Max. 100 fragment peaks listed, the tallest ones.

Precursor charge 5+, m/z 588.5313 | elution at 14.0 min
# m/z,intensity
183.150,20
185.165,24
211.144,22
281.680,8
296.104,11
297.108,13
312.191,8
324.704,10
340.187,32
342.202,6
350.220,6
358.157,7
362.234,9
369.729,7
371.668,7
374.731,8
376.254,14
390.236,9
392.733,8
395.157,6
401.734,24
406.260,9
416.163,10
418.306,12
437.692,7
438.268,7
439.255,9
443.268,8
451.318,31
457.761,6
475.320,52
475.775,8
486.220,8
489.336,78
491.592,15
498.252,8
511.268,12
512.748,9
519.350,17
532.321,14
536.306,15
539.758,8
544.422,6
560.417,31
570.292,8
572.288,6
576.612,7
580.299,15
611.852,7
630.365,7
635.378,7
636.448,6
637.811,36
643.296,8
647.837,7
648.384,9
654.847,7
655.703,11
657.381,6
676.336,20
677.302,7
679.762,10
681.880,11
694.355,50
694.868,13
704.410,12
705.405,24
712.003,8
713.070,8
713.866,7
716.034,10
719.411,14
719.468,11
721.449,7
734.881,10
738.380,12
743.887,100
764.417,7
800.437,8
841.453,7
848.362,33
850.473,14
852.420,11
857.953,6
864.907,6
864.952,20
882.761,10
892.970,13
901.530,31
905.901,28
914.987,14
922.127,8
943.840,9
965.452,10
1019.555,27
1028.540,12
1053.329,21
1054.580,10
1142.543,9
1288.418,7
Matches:
1) (+304.21)-TLEGPVPLEVIVIDQNDNRPIFR [near certain]
Modified residues: a TMTpro tag on the N-terminus
Elemental formula: C126[13C]7H217N33[15N]2O39
Calculated mass: 2937.6248 Da
Error: -1.6 ppm
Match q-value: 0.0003
Protein: Cadherin-13 (CDH13, P55290)
Location: 224-246
Taxon: Homo sapiens
Fragment ions:
y12^2+: 743.887
y11^2+: 694.355
y10^2+: 637.811
int. PLE: 340.187
b6: 901.530
y17^2+: 1019.555
b4: 705.405
y6^2+: 401.734
b2: 519.350
y9^2+: 580.299
int. PVPLE: 536.306
y4: 532.321
y12-H2O^2+: 734.881
b3: 648.384
int. VPLE: 439.255
b1: 406.260
y13^2+: 800.437
y14-NH3^2+: 841.453
y20^3+: 764.417
int. LEV: 342.202

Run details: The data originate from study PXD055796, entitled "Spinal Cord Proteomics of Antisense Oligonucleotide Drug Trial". Sample organism: Homo sapiens. The protease here was trypsin. Peptides were fragmented with HCD and the spectra were recorded on Orbitrap Astral.